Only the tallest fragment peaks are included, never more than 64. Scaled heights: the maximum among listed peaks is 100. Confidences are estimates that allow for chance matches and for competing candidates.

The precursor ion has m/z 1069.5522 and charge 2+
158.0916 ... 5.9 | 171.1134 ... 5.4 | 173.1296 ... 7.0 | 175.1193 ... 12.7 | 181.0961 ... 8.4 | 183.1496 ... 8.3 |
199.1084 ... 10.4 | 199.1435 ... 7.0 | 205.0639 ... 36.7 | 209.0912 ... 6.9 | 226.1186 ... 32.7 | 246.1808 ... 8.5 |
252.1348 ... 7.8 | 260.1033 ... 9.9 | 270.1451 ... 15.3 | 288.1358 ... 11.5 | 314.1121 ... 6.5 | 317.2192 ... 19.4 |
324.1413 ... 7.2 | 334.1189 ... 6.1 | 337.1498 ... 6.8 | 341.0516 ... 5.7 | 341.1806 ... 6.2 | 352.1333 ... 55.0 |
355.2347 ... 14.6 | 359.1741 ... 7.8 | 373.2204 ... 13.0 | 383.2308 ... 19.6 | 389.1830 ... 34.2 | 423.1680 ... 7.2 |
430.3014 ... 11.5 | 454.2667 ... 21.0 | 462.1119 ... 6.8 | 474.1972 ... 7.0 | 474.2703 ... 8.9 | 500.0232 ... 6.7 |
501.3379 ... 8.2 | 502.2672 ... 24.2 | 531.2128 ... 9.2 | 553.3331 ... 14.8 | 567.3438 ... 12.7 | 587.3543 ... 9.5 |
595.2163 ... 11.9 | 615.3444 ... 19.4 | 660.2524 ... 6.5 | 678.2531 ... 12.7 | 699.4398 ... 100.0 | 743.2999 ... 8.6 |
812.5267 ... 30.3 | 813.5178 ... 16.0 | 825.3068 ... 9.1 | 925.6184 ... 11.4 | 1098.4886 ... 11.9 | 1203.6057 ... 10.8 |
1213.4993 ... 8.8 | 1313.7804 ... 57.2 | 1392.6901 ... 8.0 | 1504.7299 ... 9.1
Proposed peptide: M[Oxidation]GFAGN[Deamidated]TEPQYIVPTAIAIK
Estimated confidence: 0.80
Competing matches: another sequence or form - 0.20
Measured neutral mass: 2137.090 Da
Peak assignments: 205.0639 -> b2, 252.1348 -> internal-PTA-H2O, 270.1451 -> internal-PTA, 288.1358 -> b3-CH4SO, 324.1413 -> a3, 334.1189 -> b3-H2O, 352.1333 -> b3, 359.1741 -> b4-CH4SO, 383.2308 -> internal-PTAI, 389.1830 -> internal-PQY, 423.1680 -> b4, 454.2667 -> internal-PTAIA, 502.2672 -> internal-PQYI, 595.2163 -> b6, 678.2531 -> b7-H2O, 812.5267 -> y8, 825.3068 -> b8, 925.6184 -> y9, 1213.4993 -> b11, 1313.7804 -> y12

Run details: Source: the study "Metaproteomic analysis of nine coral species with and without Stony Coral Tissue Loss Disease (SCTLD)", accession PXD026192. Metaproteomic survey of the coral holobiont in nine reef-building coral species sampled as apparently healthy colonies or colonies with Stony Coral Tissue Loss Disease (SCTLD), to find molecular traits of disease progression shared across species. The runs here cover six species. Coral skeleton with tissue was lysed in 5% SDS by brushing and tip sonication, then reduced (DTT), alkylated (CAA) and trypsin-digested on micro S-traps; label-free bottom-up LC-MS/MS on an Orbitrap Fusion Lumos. Protease used: trypsin. Spectrometer: Orbitrap Fusion Lumos.